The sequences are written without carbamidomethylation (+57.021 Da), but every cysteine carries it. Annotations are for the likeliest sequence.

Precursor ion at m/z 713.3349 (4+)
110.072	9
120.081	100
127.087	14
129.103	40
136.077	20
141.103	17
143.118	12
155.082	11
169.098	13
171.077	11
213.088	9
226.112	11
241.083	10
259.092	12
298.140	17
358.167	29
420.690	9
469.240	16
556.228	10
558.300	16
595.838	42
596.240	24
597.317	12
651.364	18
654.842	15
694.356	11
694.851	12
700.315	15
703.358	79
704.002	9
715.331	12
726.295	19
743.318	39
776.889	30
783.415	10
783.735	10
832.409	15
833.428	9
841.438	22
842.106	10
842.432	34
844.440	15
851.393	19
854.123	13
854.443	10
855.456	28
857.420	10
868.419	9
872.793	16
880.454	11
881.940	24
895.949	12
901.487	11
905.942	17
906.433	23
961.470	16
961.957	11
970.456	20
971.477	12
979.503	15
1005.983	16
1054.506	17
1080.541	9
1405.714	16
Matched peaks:
y7: 851.393
y8 +K: 979.503
y9 +T: 1080.541
y10++ +L: 597.317
y12 +PD: 1405.714
y12++: 703.358
y12+++: 469.240
y13++ +F: 776.889
y15++ +EE: 905.942
y16++ +E: 970.456
y17++ +A: 1005.983
y18++ +P: 1054.506
b4: 596.240
b5 +F: 743.318
b6++ +P: 420.690
y1-H2O: 129.103
y12-H2O++: 694.356
y12-NH3++: 694.851
y14-H2O++: 832.409
y16-NH3++: 961.957
b5-NH3: 726.295
a5: 715.331
internal PA-CO: 141.103
internal PA: 169.098
internal PD: 213.088
internal EE-H2O: 241.083
internal EE: 259.092
internal PAE: 298.140
internal PAEEE: 556.228
immonium H: 110.072
immonium F: 120.081
immonium Y: 136.077
Peptide matches:
- YK[Carbamyl]M[Oxidation]NFPAEEEFPDLTKHNNHMAK [about even]
- [Carbamyl]-YKM[Oxidation]NFPAEEEFPDLTKHNNHMAK [less likely]
Precursor neutral mass: 2849.310 Da

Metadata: Organisms in this study: Anolis carolinensis and Pogona vitticeps. Conditions of this sample: material: back skin. Digest: trypsin. Acquisition: HCD on Orbitrap Exploris 480.